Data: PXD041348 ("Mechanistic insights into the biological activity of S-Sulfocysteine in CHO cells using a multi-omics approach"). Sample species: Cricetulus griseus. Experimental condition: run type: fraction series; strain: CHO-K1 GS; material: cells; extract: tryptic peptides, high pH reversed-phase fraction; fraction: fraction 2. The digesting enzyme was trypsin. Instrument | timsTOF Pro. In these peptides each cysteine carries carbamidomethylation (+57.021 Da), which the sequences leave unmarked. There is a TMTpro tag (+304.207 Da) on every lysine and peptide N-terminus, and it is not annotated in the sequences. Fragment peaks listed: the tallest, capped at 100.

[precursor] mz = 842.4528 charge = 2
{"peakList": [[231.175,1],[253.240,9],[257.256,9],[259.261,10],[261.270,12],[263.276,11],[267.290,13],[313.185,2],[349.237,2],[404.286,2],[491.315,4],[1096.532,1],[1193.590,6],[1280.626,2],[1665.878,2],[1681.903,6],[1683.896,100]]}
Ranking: {"VSPPPAGPQGTSER": "tentative, 60%"}
Measured neutral mass: 1682.891 Da
Marked peaks:
b1	404.29
b2	491.32
y11	1096.53
y12	1193.59
y13	1280.63
precursor	1683.90